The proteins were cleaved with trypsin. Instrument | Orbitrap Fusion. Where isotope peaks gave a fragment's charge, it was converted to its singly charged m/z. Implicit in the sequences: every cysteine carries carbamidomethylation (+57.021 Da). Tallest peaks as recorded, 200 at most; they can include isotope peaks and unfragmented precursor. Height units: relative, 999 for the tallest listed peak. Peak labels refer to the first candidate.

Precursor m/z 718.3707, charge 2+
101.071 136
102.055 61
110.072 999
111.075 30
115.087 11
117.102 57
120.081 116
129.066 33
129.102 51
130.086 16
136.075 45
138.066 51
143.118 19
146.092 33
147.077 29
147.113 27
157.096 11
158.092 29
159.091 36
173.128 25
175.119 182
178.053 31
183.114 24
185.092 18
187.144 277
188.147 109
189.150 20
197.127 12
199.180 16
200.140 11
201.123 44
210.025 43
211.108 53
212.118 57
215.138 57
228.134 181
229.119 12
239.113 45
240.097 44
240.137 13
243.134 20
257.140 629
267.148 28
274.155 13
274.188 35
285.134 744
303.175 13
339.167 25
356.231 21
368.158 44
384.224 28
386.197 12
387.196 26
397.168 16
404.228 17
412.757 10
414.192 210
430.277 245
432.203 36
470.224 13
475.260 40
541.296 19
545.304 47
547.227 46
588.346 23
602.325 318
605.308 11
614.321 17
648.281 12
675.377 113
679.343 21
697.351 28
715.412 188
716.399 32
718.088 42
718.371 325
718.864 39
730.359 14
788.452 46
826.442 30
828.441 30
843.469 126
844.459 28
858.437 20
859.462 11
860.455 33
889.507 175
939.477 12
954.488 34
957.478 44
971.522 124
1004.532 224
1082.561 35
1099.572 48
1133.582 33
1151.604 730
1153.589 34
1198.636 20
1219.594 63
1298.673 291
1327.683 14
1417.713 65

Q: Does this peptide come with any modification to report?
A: None.

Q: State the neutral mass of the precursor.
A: First m/z − 1.00728, then × 2: 1434.727 Da.

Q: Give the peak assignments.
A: 175.119 = y1, 303.175 = y3, 404.228 = y4, 475.260 = y5, 588.346 = y6, 675.377 = y7, 788.452 = y8, 889.507 = y9, 1004.532 = y10, 1151.604 = y11, 1298.673 = y12, 285.134 = b2, 432.203 = b3, 547.227 = b4, 648.281 = b5, 1133.582 = b10, 158.092 = y1-NH3, 387.196 = y4-NH3, 414.192 = b3-H2O, 257.140 = a2, 718.371 = parent^2, 101.071 = int GA-CO, 129.066 = int GA, 173.128 = int LS-CO, 183.114 = int LS-H2O, 187.144 = int TL-CO, 197.127 = int TL-H2O, 201.123 = int LS, 215.138 = int TL, 110.072 = imm(H), 120.081 = imm(F), 111.075 = imm(H) isotope

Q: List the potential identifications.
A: HFFDTLSLATGAR
Estimated confidence: confident, 99%

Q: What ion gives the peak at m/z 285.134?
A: At m/z 285.134: b2, corresponding to the first 2 residues (HF), charge 1+.

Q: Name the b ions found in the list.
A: b2, b3, b4, b5 and b10.

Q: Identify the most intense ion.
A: It is imm(H) at m/z 110.072: the immonium ion of histidine.